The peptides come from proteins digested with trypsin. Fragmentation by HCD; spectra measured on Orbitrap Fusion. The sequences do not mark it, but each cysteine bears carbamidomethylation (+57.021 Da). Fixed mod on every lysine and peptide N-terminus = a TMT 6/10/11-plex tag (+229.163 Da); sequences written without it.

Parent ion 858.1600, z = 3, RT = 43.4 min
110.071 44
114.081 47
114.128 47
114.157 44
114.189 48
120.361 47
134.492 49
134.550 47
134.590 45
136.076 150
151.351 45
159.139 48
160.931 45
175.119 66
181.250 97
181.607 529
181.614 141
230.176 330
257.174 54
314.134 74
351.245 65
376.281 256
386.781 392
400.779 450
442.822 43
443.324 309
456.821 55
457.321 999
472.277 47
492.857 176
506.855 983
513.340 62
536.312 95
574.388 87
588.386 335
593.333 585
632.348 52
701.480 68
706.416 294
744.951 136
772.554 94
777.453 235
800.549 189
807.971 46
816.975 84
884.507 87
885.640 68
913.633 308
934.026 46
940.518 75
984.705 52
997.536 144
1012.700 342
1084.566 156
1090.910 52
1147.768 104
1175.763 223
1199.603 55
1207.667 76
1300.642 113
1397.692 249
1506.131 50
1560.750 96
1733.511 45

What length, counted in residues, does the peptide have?
A total of 18 residues.

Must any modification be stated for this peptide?
Nope.

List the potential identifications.
1. KGGVIVYPTDSGYALGCK | 99%

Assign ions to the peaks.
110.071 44 unassigned
114.081 47 unassigned
114.128 47 unassigned
114.157 44 unassigned
114.189 48 unassigned
120.361 47 unassigned
134.492 49 unassigned
134.550 47 unassigned
134.590 45 unassigned
136.076 150 Imm-Y
151.351 45 unassigned
159.139 48 unassigned
160.931 45 unassigned
175.119 66 unassigned
181.250 97 unassigned
181.607 529 unassigned
181.614 141 unassigned
230.176 330 unassigned
257.174 54 unassigned
314.134 74 unassigned
351.245 65 b3²⁺
376.281 256 y1
386.781 392 unassigned
400.779 450 b4²⁺
442.822 43 unassigned
443.324 309 unassigned
456.821 55 unassigned
457.321 999 b5²⁺
472.277 47 unassigned
492.857 176 unassigned
506.855 983 b6²⁺
513.340 62 unassigned
536.312 95 y2
574.388 87 unassigned
588.386 335 b7²⁺
593.333 585 y3
632.348 52 unassigned
701.480 68 b3
706.416 294 y4
744.951 136 b10²⁺
772.554 94 a4
777.453 235 y5
800.549 189 b4
807.971 46 b12-H2O²⁺
816.975 84 b12²⁺
884.507 87 unassigned
885.640 68 a5
913.633 308 b5
934.026 46 b14²⁺
940.518 75 y6
984.705 52 a6
997.536 144 y7
1012.700 342 b6
1084.566 156 y8
1090.910 52 unassigned
1147.768 104 a7
1175.763 223 b7
1199.603 55 y9
1207.667 76 unassigned
1300.642 113 y10
1397.692 249 y11
1506.131 50 unassigned
1560.750 96 y12
1733.511 45 unassigned

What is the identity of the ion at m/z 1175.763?
m/z 1175.763 is due to b7, that is, the first 7 residues (KGGVIVY), charge 1+.

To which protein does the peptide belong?
Uncharacterized protein YciO (yciO, P0AFR4), residues 26 to 43.

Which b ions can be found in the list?
b3, b4, b5, b6, b7, b10, b12 and b14.